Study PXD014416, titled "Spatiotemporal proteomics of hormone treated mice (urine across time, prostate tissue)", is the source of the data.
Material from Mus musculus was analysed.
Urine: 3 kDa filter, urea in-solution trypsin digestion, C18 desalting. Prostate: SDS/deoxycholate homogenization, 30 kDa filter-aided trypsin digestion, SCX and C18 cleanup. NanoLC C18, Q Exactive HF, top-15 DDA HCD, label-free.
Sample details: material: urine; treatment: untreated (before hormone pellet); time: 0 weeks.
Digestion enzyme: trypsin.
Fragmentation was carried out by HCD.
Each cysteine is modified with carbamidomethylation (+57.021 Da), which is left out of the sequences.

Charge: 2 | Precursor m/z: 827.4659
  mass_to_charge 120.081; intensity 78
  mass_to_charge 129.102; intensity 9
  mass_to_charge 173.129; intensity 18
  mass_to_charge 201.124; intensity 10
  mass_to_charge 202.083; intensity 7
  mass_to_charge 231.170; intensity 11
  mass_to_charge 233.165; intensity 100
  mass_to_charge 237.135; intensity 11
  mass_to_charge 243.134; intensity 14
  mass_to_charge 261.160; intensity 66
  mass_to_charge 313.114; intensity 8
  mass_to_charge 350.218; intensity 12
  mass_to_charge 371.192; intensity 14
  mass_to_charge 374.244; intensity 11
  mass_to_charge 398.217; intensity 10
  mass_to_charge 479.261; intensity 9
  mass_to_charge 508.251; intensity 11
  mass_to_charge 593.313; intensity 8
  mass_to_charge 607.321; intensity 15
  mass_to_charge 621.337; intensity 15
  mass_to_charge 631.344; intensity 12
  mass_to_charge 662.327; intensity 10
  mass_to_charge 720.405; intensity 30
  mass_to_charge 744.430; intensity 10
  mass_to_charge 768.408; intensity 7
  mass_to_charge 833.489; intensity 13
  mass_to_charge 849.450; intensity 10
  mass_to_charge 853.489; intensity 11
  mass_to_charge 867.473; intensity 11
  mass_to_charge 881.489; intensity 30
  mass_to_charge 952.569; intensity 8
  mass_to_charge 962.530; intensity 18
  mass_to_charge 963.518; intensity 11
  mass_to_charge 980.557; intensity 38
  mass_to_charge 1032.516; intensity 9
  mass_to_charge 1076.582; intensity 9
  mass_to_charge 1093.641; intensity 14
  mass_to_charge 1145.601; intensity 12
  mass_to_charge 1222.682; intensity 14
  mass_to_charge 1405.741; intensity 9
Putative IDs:
1. LFLEQIHVLENSLV	secure, 99%
Mass error: +2.1 ppm | Intensity explained: 71% | Cleavages seen: 9 of 13 | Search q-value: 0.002 | Precursor neutral mass: 1652.917 Da
Matched peaks: [(120.081, "imm. F"), (173.129, "internal SL-CO"), (201.124, "internal SL"), (202.083, "internal NS"), (231.170, "y2"), (233.165, "a2"), (237.135, "internal HV"), (243.134, "internal LE"), (261.160, "b2"), (350.218, "internal IHV"), (371.192, "internal LEQ"), (374.244, "b3"), (479.261, "internal HVLE"), (508.251, "internal EQIH"), (631.344, "b5"), (744.430, "b6"), (853.489, "a7"), (881.489, "b7"), (980.557, "b8"), (1093.641, "b9"), (1222.682, "b10"), (1405.741, "b12-H2O")]